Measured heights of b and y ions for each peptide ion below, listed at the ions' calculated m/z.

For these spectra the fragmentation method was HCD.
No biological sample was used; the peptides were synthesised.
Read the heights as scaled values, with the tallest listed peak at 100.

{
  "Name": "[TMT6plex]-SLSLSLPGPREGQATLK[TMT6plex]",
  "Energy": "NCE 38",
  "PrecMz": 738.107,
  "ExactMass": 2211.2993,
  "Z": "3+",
  "mz_array": [376.276,717.434,317.202,517.318,630.402,430.286,830.518,590.407,489.360,661.445,846.525,691.901,1382.795,683.898,975.567,1366.789,619.377,862.481,984.593,614.864,848.501,892.017,1582.911],
  "intensity_array": [100,94,74,62,48,36,28,26,22,22,20,18,16,13,12,11,9,7,7,6,6,6,6],
  "label": ["y1+","b5+","b1+","b3+","b4+","b2+","b6+","y3+","y2+","y4+","y6+","y11++","y11+","b11++","y7+","b11+","b10++","b15++","b8+","y9++","y14++","y15++","y13+"]
}

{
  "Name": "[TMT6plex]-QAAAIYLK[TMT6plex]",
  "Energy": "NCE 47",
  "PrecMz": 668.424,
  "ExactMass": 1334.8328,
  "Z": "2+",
  "mz_array": [358.229,500.303,571.340,429.266,376.276,489.360,684.424,652.423,765.507,847.488,836.544,978.619,907.581],
  "intensity_array": [100,97,84,78,43,21,19,16,4,3,2,2,1],
  "label": ["b1+","b3+","b4+","b2+","y1+","y2+","b5+","y3+","y4+","b6+","y5+","y7+","y6+"]
}

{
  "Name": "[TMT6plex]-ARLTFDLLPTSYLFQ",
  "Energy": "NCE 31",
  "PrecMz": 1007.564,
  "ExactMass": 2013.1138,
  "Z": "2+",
  "mz_array": [1159.704,860.995,804.453,294.145,855.425,722.922,933.536,147.076,934.530,580.355,1046.620,679.406,628.882,1607.899,968.509],
  "intensity_array": [100,67,63,60,58,57,57,46,43,31,18,17,13,12,7],
  "label": ["b8+","b13++","b12++","y2+","y7+","b11++","b6+","y1+","b14++","b8++","b7+","b10++","b9++","b12+","y8+"]
}

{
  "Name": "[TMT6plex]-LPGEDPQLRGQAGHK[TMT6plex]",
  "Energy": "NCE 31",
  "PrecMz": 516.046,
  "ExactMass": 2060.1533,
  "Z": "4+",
  "mz_array": [440.928,741.398,343.254,257.171,376.276,660.889,774.920,548.333,573.643,612.362,626.371,479.270,285.682,497.328,513.335,710.891,570.356,746.409,321.200,562.636,718.402],
  "intensity_array": [100,42,13,11,11,11,9,6,6,6,5,4,3,3,3,3,2,2,1,1,1],
  "label": ["y10+++","b5+","b1+","y2++","y1+","y10++","b13++","y8++","y14+++","y9++","b4+","y11+++","y3++","b3+","y2+","b11++","y3+","b12++","y4++","b14+++","y11++"]
}

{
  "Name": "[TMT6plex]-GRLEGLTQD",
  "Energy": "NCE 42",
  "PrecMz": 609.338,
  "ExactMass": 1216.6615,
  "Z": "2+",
  "mz_array": [371.724,343.213,428.266,742.441,134.045,478.790,542.819,262.103,443.293,685.419,855.525,287.192,363.151],
  "intensity_array": [100,95,54,54,51,51,51,46,27,24,22,14,14],
  "label": ["b5++","b4++","b6++","b5+","y1+","b7++","b8++","y2+","b2+","b4+","b6+","b1+","y3+"]
}

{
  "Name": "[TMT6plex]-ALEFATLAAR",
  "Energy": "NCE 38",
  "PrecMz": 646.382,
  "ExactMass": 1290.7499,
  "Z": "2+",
  "mz_array": [175.119,301.207,862.487,543.334,761.440,749.430,991.557,690.402,878.473,414.291,1046.608,1117.646,975.571,602.362,246.156,531.325,430.277,317.193],
  "intensity_array": [100,74,68,61,60,45,45,35,33,30,20,20,17,16,11,11,8,5],
  "label": ["y1+","b1+","b6+","b3+","b5+","y7+","y9+","b4+","y8+","b2+","b8+","b9+","b7+","y6+","y2+","y5+","y4+","y3+"]
}

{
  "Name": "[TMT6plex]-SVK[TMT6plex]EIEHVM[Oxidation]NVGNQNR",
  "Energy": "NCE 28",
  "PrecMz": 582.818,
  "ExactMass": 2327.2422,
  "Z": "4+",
  "mz_array": [641.382,572.853,427.924,588.285,509.958,580.995,547.973,460.947,801.396,524.254,687.353,948.432,690.916,600.003,451.789,474.719,175.119,508.331,531.263,592.783,718.717,638.017,680.703,289.162,417.220,764.434,344.180,387.268,821.455,317.202],
  "intensity_array": [100,99,95,83,79,67,63,44,31,20,15,15,12,11,10,10,9,9,8,7,6,5,5,3,3,3,2,2,2,1],
  "label": ["b7++","b6++","b7+++","y5+","b9+++","b11+++","b10+++","b8+++","y7+","y9++","y6+","y8+","b8++","b12+++","b4++","y8++","y1+","b5++","y4+","y10++","b15+++","b13+++","b14+++","y2+","y3+","b9++","y6++","b3++","b10++","b1+"]
}

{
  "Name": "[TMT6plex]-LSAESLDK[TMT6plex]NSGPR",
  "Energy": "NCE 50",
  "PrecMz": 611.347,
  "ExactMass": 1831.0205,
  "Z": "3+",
  "mz_array": [630.366,430.286,343.254,501.323,175.119,717.398,945.509,272.172,329.193,416.225,530.268,444.267,887.526,830.482,1202.669,1002.553,745.394,1115.637,651.887,1331.712,601.838],
  "intensity_array": [100,79,77,66,61,55,37,33,33,33,24,20,19,8,8,6,4,4,3,3,2],
  "label": ["b4+","b2+","b1+","b3+","y1+","b5+","b7+","y2+","y3+","y4+","y5+","y6++","y6+","b6+","y9+","y7+","y12++","y8+","b8++","y10+","y9++"]
}

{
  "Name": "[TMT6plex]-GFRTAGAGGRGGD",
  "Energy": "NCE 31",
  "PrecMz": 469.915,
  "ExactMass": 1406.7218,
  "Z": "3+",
  "mz_array": [646.290,518.232,295.684,717.327,134.045,589.269,502.777,818.375,434.260,445.756,346.208,191.066,295.138],
  "intensity_array": [100,94,58,40,38,38,31,31,26,26,25,18,16],
  "label": ["y8+","y6+","b3++","y9+","y1+","y7+","b9++","y10+","b2+","b7++","b4++","y2+","y7++"]
}

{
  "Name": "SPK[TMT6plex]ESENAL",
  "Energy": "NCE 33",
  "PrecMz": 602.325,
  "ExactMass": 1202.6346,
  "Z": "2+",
  "mz_array": [536.777,671.393,501.259,887.467,542.350,444.237,758.425,203.139,336.200,379.716,132.102,317.182],
  "intensity_array": [100,68,65,56,41,32,31,27,27,20,17,14],
  "label": ["b8++","b4+","b7++","b6+","b3+","b6++","b5+","y2+","b4++","b5++","y1+","y3+"]
}

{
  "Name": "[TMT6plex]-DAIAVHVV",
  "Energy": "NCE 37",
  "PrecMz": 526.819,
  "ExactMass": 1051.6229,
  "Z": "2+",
  "mz_array": [699.424,600.355,418.745,529.318,416.234,354.214,217.155,345.197,468.279,836.483],
  "intensity_array": [100,76,33,16,8,7,5,3,3,2],
  "label": ["b5+","b4+","b6++","b3+","b2+","y3+","y2+","b1+","b7++","b6+"]
}

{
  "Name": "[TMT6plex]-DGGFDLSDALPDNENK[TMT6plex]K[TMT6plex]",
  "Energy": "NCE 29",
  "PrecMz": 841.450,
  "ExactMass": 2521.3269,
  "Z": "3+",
  "mz_array": [651.875,721.335,545.835,1302.742,376.276,1036.479,1107.516,743.935,1220.600,345.197,834.419,901.507,424.292,708.417,801.449,1089.576,1432.679],
  "intensity_array": [100,88,75,75,62,62,50,38,38,25,25,25,12,12,12,12,12],
  "label": ["y7++","b5+","y5++","y7+","y1+","b8+","b9+","y9++","b10+","b1+","b6+","y12++","y3++","y8++","y10++","y16++","b12+"]
}

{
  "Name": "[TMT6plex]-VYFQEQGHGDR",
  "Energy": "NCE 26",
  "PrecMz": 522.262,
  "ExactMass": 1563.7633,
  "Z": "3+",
  "mz_array": [541.248,639.370,492.302,175.119,767.429,669.306,798.349,896.472,242.617,271.128,347.167,695.833,335.157,484.226,609.809,1081.552,329.239,399.678,926.407,1024.530],
  "intensity_array": [100,85,61,59,56,52,49,45,33,32,32,29,28,27,15,12,9,9,9,8],
  "label": ["y5+","b3+","b2+","y1+","b4+","y6+","y7+","b5+","y4++","y5++","y3+","b10++","y6++","y4+","b8++","b7+","b1+","y7++","y8+","b6+"]
}

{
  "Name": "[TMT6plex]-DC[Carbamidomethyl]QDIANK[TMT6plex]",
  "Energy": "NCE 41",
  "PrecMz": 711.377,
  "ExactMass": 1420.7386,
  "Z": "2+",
  "mz_array": [748.313,561.356,345.197,861.397,376.276,674.440,490.319,932.435,789.467,505.228,1077.556,1046.477,633.286],
  "intensity_array": [100,32,28,28,27,25,21,19,16,8,7,6,5],
  "label": ["b4+","y3+","b1+","b5+","y1+","y4+","y2+","b6+","y5+","b2+","y7+","b7+","b3+"]
}